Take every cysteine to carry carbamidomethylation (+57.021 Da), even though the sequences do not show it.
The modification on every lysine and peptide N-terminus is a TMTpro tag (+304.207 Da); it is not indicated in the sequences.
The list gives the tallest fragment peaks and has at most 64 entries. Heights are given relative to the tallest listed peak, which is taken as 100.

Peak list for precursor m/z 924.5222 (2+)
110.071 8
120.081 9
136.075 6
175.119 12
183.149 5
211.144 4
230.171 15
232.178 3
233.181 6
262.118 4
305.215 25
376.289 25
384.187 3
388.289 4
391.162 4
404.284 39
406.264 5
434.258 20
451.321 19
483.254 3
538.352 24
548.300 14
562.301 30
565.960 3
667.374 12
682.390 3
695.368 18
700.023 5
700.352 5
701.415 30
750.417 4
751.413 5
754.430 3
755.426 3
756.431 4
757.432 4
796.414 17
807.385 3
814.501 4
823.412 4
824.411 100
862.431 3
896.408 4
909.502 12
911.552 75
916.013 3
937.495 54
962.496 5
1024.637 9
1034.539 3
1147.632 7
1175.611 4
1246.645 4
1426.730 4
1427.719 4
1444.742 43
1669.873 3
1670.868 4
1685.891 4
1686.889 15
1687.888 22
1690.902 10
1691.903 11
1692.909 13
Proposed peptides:
  ENFEIPIYSK [99%]
Mods: only the fixed ones | Chemical formula: C74[13C]14H136N14[15N]4O24 | Monoisotopic mass: 1847.0326 Da | Error: -1.5 ppm | Explained intensity: 58% | Bonds covered: 9 of 9 | Species: Homo sapiens | Neutral mass: 1847.030 Da
Assignments:
110.071 8 ?
120.081 9 imm. F
136.075 6 imm. Y
175.119 12 ?
183.149 5 int(IP-CO)
211.144 4 int(IP)
230.171 15 ?
232.178 3 ?
233.181 6 ?
262.118 4 int(NF)
305.215 25 whole tag
376.289 25 ?
384.187 3 ?
388.289 4 ?
391.162 4 int(NFE)
404.284 39 ?
406.264 5 a1
434.258 20 b1
451.321 19 y1
483.254 3 ?
538.352 24 y2
548.300 14 b2
562.301 30 ?
565.960 3 ?
667.374 12 a3
682.390 3 ?
695.368 18 b3
700.023 5 ?
700.352 5 ?
701.415 30 y3
750.417 4 ?
751.413 5 ?
754.430 3 ?
755.426 3 ?
756.431 4 ?
757.432 4 ?
796.414 17 a4
807.385 3 b4-NH3
814.501 4 y4
823.412 4 ?
824.411 100 b4
862.431 3 ?
896.408 4 ?
909.502 12 a5
911.552 75 y5
916.013 3 precursor-NH3++
937.495 54 b5
962.496 5 ?
1024.637 9 y6
1034.539 3 b6
1147.632 7 b7
1175.611 4 ?
1246.645 4 ?
1426.730 4 ?
1427.719 4 ?
1444.742 43 ?
1669.873 3 ?
1670.868 4 ?
1685.891 4 ?
1686.889 15 ?
1687.888 22 ?
1690.902 10 ?
1691.903 11 ?
1692.909 13 ?

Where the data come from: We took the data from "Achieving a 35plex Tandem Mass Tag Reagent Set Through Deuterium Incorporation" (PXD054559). The material is from Homo sapiens. Recorded for this sample: material: cells. Protease: trypsin. Frag. method: HCD.